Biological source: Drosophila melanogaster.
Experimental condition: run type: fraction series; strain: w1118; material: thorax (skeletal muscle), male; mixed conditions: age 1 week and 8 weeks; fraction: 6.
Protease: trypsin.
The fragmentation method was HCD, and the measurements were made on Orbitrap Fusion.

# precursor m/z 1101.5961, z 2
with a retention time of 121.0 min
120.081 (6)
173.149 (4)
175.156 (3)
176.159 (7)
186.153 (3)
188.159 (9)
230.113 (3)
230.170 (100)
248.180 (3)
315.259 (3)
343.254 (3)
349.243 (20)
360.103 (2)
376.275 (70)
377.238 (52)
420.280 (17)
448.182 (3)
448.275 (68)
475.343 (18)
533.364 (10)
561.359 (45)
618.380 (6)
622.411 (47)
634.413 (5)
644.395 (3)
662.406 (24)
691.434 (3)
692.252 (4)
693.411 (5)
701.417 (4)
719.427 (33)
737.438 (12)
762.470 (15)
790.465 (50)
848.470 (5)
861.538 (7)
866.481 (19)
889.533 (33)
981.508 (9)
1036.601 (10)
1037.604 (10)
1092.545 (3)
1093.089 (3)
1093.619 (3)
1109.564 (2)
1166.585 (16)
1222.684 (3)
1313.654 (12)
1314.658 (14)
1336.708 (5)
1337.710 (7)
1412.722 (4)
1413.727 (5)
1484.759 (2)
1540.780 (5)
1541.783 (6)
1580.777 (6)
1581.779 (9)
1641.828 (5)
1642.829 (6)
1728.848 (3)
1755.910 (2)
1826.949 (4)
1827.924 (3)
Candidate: (tmt)-FALTGAVFGQDEDFVK(tmt)
Posterior probability: 0.99
PTMs: a TMT 6/10/11-plex tag on the N-terminus and a TMT 6/10/11-plex tag on K16 | Elemental formula: C97[13C]8H158N20[15N]2O29 | Precursor mass error: +0.1 ppm | Cleavages seen: 15 of 15 | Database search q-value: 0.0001 | Source protein: Multifunctional fusion protein (P5CDh1, Q8T3P0) | Position in protein: 486-501 | Residues the ladder does not order: none
Labelled peaks:
120.081	Imm-F
230.113	int(TGA)
230.170	tag ion
349.243	a1
360.103	int(DED)
376.275	y1
377.238	b1
420.280	a2
448.182	int(FGQD)
448.275	b2
475.343	y2
533.364	a3
561.359	b3
622.411	y3
634.413	a4
644.395	b4-H2O
662.406	b4
691.434	a5
701.417	b5-H2O
719.427	b5
737.438	y4
762.470	a6
790.465	b6
848.470	y5-H2O
861.538	a7
866.481	y5
889.533	b7
981.508	y6
1036.601	b8
1037.604	b8 13C
1092.545	y7-NH3
1093.089	precursor-NH3++
1093.619	b9
1109.564	y7
1166.585	y8
1313.654	y9
1314.658	y9 13C
1336.708	b11
1337.710	b11 13C
1412.722	y10
1413.727	y10 13C
1540.780	y12
1541.783	y12 13C
1580.777	b13
1581.779	b13 13C
1641.828	y13
1642.829	y13 13C